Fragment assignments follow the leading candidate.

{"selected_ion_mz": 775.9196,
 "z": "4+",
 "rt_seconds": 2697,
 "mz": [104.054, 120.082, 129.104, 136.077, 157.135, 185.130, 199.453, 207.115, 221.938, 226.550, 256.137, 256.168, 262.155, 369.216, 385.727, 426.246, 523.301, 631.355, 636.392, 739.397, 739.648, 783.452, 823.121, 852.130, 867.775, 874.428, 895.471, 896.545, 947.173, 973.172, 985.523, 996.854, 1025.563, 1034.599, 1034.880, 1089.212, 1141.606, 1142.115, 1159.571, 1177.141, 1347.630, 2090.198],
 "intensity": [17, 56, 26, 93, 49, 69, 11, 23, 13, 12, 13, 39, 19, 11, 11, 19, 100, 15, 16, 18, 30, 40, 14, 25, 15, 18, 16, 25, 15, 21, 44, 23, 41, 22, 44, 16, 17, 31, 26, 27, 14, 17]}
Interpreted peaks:
  426.246 y4
  523.301 y5 +P
  262.155 y5(2+)
  636.392 y6 +I
  783.452 y7 +F
  896.545 y8 +I
  1025.563 y9 +E
  1141.606 y20(2+)
  1177.141 y21(2+) +A
  185.130 b2 +IA
  256.168 b3 +A
  1347.630 b13-H2O
  157.135 a2
  120.082 F immonium
  136.077 Y immonium
  1142.115 y20(2+) M+1
Peptide call: IAAYESLASQESDRLAKELEIFIPPGPR
Conf.: high
Modified residues: none; Calculated mass: 3099.6241 Da; Bonds covered: 10 of 27; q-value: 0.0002; Measured neutral mass: 3099.649 Da; Order taken from the database: I1-A2, Y4-L7, S9-L19, P25-R28

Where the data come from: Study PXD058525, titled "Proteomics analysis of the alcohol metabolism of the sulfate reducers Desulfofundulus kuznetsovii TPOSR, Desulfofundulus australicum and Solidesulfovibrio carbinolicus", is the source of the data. The digesting enzyme was trypsin. Spectra from Orbitrap Exploris 480, fragmentation method HCD.